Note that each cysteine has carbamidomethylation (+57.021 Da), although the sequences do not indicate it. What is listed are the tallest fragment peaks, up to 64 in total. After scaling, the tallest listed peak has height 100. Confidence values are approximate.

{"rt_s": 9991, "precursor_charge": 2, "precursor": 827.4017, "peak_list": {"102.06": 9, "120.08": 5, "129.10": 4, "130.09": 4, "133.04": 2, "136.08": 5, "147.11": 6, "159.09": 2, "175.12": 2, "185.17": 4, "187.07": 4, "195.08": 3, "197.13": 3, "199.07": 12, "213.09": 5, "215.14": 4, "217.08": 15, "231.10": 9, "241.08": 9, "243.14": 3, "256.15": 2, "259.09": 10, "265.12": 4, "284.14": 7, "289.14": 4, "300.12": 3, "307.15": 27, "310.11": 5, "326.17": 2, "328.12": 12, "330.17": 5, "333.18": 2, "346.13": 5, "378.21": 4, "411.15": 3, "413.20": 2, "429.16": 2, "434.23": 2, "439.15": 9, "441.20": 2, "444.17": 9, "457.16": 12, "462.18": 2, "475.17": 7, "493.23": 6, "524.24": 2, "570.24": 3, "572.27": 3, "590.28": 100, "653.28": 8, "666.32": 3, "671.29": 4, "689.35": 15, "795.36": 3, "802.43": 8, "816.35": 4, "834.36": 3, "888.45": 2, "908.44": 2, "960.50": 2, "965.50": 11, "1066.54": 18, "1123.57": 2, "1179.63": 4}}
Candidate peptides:
#1 Q[+0.9840]ESEITYLVPWCK, 99%
Calculated mass: 1652.7756 Da
Precursor error: +8.0 ppm
Intensity explained: 81%
Cleavages seen: 11 of 12
Precursor neutral mass: 1652.789 Da
Order not shown by the fragments: Q1-E2
Ions assigned: 102.06 a1 | 129.10 y1-H2O | 130.09 y1-NH3 | 133.04 Imm-C(cam) | 136.08 Imm-Y | 147.11 y1 | 159.09 Imm-W | 197.13 internal VP | 199.07 internal ES-H2O | 215.14 internal IT | 217.08 internal ES | 231.10 a2 | 241.08 b2-H2O | 243.14 internal EI | 256.15 internal PW-CO | 259.09 b2 | 265.12 internal TY | 284.14 internal PW | 289.14 y2-H2O | 307.15 y2 | 328.12 b3-H2O | 330.17 internal SEI | 346.13 b3 | 378.21 internal ITY | 444.17 internal PWC | 457.16 b4-H2O | 475.17 b4 | 493.23 y3 | 570.24 b5-H2O | 572.27 y4-H2O | 590.28 y4 | 671.29 b6-H2O | 689.35 y5 | 802.43 y6 | 834.36 b7-H2O | 965.50 y7 | 1066.54 y8 | 1179.63 y9

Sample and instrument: This sample is of Homo sapiens origin. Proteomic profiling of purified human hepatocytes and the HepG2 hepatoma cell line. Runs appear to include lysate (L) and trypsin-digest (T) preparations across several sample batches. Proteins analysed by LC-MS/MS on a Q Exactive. The peptides come from proteins digested with trypsin. Fragmented using HCD.